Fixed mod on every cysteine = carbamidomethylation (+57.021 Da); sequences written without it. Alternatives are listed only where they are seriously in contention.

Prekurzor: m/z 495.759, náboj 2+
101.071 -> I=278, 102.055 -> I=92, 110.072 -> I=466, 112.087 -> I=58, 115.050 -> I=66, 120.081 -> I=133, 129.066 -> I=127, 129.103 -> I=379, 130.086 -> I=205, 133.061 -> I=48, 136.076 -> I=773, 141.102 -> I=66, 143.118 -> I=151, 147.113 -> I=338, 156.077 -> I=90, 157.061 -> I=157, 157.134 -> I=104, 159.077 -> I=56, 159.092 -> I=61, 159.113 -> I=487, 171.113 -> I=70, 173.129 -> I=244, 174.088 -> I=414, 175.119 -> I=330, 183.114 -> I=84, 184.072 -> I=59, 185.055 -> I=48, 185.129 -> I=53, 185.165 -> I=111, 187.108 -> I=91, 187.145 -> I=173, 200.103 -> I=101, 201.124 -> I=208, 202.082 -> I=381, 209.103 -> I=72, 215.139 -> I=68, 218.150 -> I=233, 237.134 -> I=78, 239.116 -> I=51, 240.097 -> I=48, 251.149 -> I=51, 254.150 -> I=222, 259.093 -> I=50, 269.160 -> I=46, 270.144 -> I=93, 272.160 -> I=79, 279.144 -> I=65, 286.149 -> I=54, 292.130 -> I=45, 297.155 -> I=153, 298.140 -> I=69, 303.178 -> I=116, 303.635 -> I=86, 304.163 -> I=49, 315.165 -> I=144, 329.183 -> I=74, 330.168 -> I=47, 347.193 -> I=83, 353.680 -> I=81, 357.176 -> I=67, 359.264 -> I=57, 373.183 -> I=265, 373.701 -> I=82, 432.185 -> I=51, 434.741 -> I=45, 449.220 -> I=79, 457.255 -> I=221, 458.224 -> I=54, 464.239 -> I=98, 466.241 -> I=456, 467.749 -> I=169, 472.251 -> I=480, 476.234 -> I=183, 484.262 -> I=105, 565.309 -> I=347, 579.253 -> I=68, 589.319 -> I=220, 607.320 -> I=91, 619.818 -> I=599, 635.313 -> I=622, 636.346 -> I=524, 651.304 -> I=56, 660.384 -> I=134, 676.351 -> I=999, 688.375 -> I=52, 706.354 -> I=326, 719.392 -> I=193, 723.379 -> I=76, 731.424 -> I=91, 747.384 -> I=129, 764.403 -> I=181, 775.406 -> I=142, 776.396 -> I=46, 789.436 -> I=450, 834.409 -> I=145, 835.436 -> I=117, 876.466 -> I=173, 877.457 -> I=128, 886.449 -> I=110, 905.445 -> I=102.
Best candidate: NSLSLEEAK (almost certain, 99%)
Theoretical neutral mass: 989.5029 Da
Protein's organism: Burkholderia thailandensis
Residues whose order the peaks leave open: none
Fragment annotation:
- 102.055: E immonium
- 129.103: y1-H2O+
- 130.086: y1-NH3+
- 147.113: y1+
- 174.088: a2+
- 184.072: b2-H2O+
- 185.055: b2-NH3+
- 201.124: y2-NH3+
- 202.082: b2+
- 218.150: y2+
- 297.155: b3-H2O+
- 298.140: b3-NH3+
- 315.165: b3+
- 329.183: y3-H2O+
- 330.168: y3-NH3+
- 347.193: y3+
- 458.224: y4-H2O+
- 476.234: y4+
- 589.319: y5+
- 676.351: y6+
- 789.436: y7+
- 876.466: y8+

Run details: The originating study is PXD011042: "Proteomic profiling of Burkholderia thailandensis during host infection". Organisms in this study: Homo sapiens and Burkholderia thailandensis. Experimental condition: extract: total lysate (input); fraction: gel band 9. The protease here was trypsin. Source instrument: Q Exactive.